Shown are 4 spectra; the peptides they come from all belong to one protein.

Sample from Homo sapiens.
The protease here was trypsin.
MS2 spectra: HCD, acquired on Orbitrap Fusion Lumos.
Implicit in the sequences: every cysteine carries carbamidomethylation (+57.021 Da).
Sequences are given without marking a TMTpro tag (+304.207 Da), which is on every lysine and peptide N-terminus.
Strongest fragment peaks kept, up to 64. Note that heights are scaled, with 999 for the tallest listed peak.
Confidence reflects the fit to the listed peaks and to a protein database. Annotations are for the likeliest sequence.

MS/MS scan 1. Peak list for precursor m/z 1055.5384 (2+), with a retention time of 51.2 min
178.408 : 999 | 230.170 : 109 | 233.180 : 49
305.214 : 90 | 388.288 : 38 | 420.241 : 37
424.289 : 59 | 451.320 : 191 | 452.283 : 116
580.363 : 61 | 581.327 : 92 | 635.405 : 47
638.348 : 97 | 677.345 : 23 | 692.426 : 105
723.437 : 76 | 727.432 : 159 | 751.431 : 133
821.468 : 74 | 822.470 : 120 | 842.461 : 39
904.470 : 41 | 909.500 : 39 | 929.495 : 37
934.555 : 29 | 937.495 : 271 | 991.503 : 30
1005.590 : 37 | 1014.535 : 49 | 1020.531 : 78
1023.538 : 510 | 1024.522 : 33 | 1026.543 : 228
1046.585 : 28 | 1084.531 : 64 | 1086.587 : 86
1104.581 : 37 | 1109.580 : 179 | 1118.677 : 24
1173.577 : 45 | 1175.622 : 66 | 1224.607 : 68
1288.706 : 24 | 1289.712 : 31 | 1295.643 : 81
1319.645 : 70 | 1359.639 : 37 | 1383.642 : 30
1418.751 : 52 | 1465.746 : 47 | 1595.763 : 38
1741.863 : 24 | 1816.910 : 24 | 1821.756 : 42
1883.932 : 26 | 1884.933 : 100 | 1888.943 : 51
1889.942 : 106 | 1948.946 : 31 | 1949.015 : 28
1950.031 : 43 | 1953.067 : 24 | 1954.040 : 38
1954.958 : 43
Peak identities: 451.32 y1 +K; 580.36 y2 +E; 727.43 y3 +F; 842.46 y4 +D; 929.50 y5 +S; 1026.54 y6 +P; 1173.58 y7 +M(+15.99); 1359.64 y9 +AD; 452.28 b1 +F; 581.33 b2 +E; 638.35 b3 +G; 751.43 b4 +I; 822.47 b5 +A; 937.50 b6 +D; 1084.53 b7 +M(+15.99); 1383.64 b10 +PSD; 1109.58 y7-CH4SO; 1224.61 y8-CH4SO; 1295.64 y9-CH4SO; 1465.75 y11-CH4SO; 1020.53 b7-CH4SO; 1319.65 b10-CH4SO; 1595.76 b12-CH4SO; 424.29 a1; 723.44 a4; 909.50 a6; 1023.54 precursor-CH4SO++; 305.21 whole tag
Possible peptides:
- FEGIADM(+15.99)PSDFEK, probability 99%

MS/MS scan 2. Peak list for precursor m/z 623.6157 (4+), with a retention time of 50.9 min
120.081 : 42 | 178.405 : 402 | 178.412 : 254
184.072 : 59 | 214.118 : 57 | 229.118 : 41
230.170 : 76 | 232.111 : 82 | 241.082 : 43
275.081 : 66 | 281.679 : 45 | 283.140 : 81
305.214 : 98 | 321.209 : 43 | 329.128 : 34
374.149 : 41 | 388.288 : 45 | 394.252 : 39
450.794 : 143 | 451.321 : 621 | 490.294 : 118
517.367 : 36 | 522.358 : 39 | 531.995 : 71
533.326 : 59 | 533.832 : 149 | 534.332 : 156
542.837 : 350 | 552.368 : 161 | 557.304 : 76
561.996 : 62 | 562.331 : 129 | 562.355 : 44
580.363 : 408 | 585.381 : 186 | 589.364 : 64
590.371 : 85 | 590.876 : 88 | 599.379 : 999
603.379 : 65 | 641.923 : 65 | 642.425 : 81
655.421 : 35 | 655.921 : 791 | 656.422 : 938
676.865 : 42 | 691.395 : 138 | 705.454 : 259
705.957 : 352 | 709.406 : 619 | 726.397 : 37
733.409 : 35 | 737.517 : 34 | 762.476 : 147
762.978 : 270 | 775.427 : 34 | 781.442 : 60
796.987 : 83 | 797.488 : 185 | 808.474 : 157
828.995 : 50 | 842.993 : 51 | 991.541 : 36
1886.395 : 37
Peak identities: 451.32 y1 +K; 580.36 y2 +E; 709.41 y3 +E; 808.47 y4 +V; 737.52 b1 +K; 450.79 b2++ +Y; 542.84 b4++ +PS; 599.38 b5++ +I; 655.92 b6++ +I; 705.45 b7++ +V; 762.48 b8++ +N; 562.36 y2-H2O; 281.68 y2-H2O++; 691.40 y3-H2O; 533.83 b4-H2O++; 590.37 b5-H2O++; 214.12 internal VN; 229.12 internal VE; 275.08 internal NC; 374.15 internal VNC; 305.21 whole tag; 534.33 b4-H2O++ M+1; 590.88 b5-H2O++ M+1; 656.42 b6++ M+1; 705.96 b7++ M+1; 762.98 b8++ M+1
Possible peptides:
- KYPSIIVNCVEEK, probability 99%

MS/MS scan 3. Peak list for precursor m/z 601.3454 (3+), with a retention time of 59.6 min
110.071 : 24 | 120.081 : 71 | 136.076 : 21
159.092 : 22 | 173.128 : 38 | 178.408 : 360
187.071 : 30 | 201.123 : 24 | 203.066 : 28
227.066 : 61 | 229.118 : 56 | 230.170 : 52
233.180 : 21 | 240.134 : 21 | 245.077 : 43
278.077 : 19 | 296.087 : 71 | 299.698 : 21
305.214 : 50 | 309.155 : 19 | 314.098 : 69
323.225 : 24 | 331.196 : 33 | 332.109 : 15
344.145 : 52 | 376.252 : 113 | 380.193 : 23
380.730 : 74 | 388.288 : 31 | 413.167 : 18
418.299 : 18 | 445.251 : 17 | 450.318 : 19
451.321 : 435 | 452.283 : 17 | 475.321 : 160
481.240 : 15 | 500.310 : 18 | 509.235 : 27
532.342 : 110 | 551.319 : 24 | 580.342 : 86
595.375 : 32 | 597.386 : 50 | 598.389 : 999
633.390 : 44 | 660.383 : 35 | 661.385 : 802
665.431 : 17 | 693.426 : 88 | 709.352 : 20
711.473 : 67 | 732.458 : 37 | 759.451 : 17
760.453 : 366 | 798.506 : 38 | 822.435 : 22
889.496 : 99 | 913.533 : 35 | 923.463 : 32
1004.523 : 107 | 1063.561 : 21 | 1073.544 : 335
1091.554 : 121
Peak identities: 451.32 y1 +K; 598.39 y2 +F; 299.70 y2++; 711.47 y3 +I; 798.51 y4 +S; 913.53 y5 +D; 376.25 b1 +A; 475.32 b2 +V; 532.34 b3 +G; 661.39 b4 +E; 760.45 b5 +V; 889.50 b6 +E; 1004.52 b7 +D; 1091.55 b8 +S; 1073.54 b8-H2O; 633.39 a4; 732.46 a5; 1063.56 a8; 173.13 internal SI-CO; 187.07 internal GE; 201.12 internal SI; 203.07 internal DS; 227.07 internal ED-H2O; 229.12 internal EV; 245.08 internal ED; 314.10 internal EDS-H2O; 332.11 internal EDS; 344.15 internal VED; 120.08 F immonium; 305.21 whole tag
Possible peptides:
- AVGEVEDSIFK, probability 99%

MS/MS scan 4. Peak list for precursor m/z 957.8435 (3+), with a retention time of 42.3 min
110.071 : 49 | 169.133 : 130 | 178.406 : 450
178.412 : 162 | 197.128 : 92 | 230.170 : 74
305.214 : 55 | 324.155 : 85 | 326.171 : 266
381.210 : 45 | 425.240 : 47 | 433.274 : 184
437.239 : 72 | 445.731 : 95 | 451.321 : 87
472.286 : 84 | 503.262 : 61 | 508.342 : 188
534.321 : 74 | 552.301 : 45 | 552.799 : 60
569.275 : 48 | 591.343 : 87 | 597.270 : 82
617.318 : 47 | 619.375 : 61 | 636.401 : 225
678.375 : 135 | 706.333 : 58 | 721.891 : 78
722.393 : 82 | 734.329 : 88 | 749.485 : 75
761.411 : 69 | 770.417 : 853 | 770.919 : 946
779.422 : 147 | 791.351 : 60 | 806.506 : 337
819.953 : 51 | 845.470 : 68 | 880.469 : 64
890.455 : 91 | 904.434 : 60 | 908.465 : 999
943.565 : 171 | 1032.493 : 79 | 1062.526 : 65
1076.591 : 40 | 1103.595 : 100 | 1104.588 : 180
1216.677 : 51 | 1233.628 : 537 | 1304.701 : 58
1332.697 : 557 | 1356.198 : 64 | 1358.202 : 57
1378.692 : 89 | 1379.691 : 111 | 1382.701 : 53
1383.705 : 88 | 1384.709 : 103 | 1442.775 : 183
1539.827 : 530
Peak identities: 451.32 y1 +K; 508.34 y2 +G; 636.40 y3 +Q; 749.49 y4 +I; 806.51 y5 +G; 943.57 y6 +H; 472.29 y6++; 1103.60 y7 +C; 552.30 y7++; 1216.68 y8 +L; 1442.78 y10 +PE; 721.89 y10++; 1539.83 y11 +P; 770.42 y11++; 819.95 y12++ +V; 433.27 b1 +Q; 534.32 b2 +T; 591.34 b3 +G; 678.38 b4 +S; 779.42 b5 +T; 908.47 b6 +E; 1104.59 b8 +PV; 1233.63 b9 +E; 1332.70 b10 +V; 619.38 y3-NH3; 761.41 b5-H2O; 890.46 b6-H2O; 880.47 a6; 1076.59 a8; 1304.70 a10; 169.13 internal PV-CO; 197.13 internal PV; 324.16 internal PPE; 326.17 internal EPV; 425.24 internal PVEV; 437.24 internal PPEL; 597.27 internal PPELC; 734.33 internal PPELCH; 110.07 H immonium; 305.21 whole tag; 552.80 y7++ M+1; 722.39 y10++ M+1; 770.92 y11++ M+1
Possible peptides:
- QTGSTEPVEVPPELCHGIQGK, probability 99%

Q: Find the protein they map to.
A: 5'-3' exoribonuclease 2 (XRN2, Q9H0D6).

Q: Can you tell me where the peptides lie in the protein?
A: KYPSIIVNCVEEK (13-25), AVGEVEDSIFK (395-405), FEGIADMPSDFEK (575-587), QTGSTEPVEVPPELCHGIQGK (701-721).

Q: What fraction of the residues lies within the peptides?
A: Residue count: 58 covered of 950 total (6%).